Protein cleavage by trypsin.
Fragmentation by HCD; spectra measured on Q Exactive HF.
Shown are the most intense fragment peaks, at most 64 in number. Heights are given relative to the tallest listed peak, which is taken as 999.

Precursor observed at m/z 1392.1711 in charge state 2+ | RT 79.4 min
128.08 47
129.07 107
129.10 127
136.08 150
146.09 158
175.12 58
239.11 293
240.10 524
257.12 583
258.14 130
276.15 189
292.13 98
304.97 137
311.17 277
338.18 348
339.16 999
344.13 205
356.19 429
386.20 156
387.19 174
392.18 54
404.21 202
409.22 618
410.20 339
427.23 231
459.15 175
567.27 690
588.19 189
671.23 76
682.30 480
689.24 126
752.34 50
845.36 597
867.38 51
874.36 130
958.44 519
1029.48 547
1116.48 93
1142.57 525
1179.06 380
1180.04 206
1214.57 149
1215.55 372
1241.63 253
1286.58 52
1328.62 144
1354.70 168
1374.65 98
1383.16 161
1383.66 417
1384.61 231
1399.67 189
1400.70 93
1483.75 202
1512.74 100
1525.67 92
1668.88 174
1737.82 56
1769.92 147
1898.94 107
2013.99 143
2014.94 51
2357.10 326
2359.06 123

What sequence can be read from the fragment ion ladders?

The precursor at m/z 1392.1711, charge 2+, has a neutral mass of 2782.328 Da.

For the y series, read from the C-terminus and start from water plus a proton (19.018):
y2 276.15: +257.13 = a gap that could be A + W, or E + K, or R + T
y3 404.21: +128.06 = Q
y4 567.27: +163.06 = Y
y5 682.30: +115.03 = D
y6 845.36: +163.06 = Y
y7 958.44: +113.08 = L/I
y8 1029.48: +71.04 = A
y9 1142.57: +113.09 = L/I
y10 1241.63: +99.06 = V
y11 1354.70: +113.07 = L/I
y12 1483.75: +129.05 = E
y14 1668.88: +185.13 = a gap that could be G + K
y15 1769.92: +101.04 = T
y16 1898.94: +129.02 = E
y? 2357.10: +458.16 = an unread stretch
Delta mass, final y ion to intact peptide (MH+): 426.23 = an unread stretch

b ions: N-terminus first, starting mass one proton (1.007):
b2 257.12: +256.11 = possibly Q + Q
b3 356.19: +99.07 = V
b4 427.23: +71.04 = A

These steps get as far as {256.11}VA{458.16}ET{185.13}ELVLALYDYQ{257.13}, leaving the gaps open. L is written for L/I.

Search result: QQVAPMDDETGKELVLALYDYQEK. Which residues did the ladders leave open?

Gap 256.11 -> QQ (256.117)
Gap 458.16 -> PMDD (458.147)
Gap 185.13 -> GK (185.116)
Gap 257.13 -> EK (257.138)
Calculated mass 2782.337 Da; observed 2782.328 Da.

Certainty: firm
Ions assigned:
m/z 276.15: y2
m/z 404.21: y3
m/z 567.27: y4
m/z 682.30: y5
m/z 845.36: y6
m/z 958.44: y7
m/z 1029.48: y8
m/z 1142.57: y9
m/z 1241.63: y10
m/z 1354.70: y11
m/z 1483.75: y12
m/z 1668.88: y14
m/z 1769.92: y15
m/z 1898.94: y16
m/z 2013.99: y17
m/z 2357.10: y20
m/z 1179.06: y20^2
m/z 1214.57: y21^2
m/z 257.12: b2
m/z 356.19: b3
m/z 427.23: b4
m/z 129.10: y1-H2O
m/z 258.14: y2-H2O
m/z 386.20: y3-H2O
m/z 387.19: y3-NH3
m/z 239.11: b2-H2O
m/z 240.10: b2-NH3
m/z 338.18: b3-H2O
m/z 339.16: b3-NH3
m/z 409.22: b4-H2O
m/z 410.20: b4-NH3
m/z 752.34: b7-H2O
m/z 1525.67: b14-NH3
m/z 1737.82: b16-NH3
m/z 1383.16: parent-H2O^2
m/z 1383.66: parent-NH3^2
m/z 292.13: int(YQ)
m/z 344.13: int(PMD)
m/z 459.15: int(PMDD)
m/z 588.19: int(PMDDE)
m/z 689.24: int(PMDDET)
m/z 136.08: Y immonium